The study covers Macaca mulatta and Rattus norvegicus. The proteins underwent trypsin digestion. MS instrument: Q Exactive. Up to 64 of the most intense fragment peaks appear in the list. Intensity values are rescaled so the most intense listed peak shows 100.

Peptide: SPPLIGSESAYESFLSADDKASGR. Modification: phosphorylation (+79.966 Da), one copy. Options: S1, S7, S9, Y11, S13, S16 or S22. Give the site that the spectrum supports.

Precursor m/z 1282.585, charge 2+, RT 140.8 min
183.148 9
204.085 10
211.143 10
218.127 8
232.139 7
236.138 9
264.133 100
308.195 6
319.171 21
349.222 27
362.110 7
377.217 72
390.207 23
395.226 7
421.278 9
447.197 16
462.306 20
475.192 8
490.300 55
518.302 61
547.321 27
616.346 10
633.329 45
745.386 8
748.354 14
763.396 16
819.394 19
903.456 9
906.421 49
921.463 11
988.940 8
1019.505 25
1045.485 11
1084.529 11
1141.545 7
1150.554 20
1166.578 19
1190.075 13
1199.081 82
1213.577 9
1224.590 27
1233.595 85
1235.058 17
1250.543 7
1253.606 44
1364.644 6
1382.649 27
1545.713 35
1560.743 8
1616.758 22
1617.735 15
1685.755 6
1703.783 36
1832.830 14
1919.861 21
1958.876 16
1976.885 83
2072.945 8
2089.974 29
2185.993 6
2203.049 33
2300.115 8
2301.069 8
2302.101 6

S1 fits y23 2+ at 1199.081, y19 at 1976.885 and y21 at 2203.049; the alternative, S7, fails to. ion(s): y23 2+ at 1199.081, y16 at 1703.783 and y19 at 1976.885 | fits: S1 | does not fit: S9. Putting the modification on S1 matches y23 2+ at 1199.081, y16 at 1703.783 and y19 at 1976.885; putting it on Y11 does not. Site = S1; peptide = S[+79.9663]PPLIGSESAYESFLSADDKASGR.

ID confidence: 0.99
Marked peaks:
mz,ion
183.148,int PL-CO
211.143,int PL
232.139,y2
264.133,b3-H3PO4
308.195,int PPL
319.171,y3
362.110,b3
377.217,b4-H3PO4
390.207,y4
421.278,int PPLI
447.197,a4
475.192,b4
490.300,b5-H3PO4
518.302,y5
547.321,b6-H3PO4
633.329,y6
748.354,y7
763.396,b8-H3PO4
819.394,y8
906.421,y9
921.463,b10-H3PO4
988.940,y19 2+
1019.505,y10
1045.485,y20 2+
1084.529,b11-H3PO4
1141.545,y22-H2O 2+
1150.554,y22 2+
1166.578,y11
1190.075,y23-H2O 2+
1199.081,y23 2+
1213.577,b12-H3PO4
1233.595,p-H3PO4 2+
1253.606,y12
1364.644,y13-H2O
1382.649,y13
1545.713,y14
1560.743,b15-H3PO4
1616.758,y15
1685.755,y16-H2O
1703.783,y16
1832.830,y17
1919.861,y18
1958.876,y19-H2O
1976.885,y19
2072.945,y20-NH3
2089.974,y20
2185.993,y21-NH3
2203.049,y21
2300.115,y22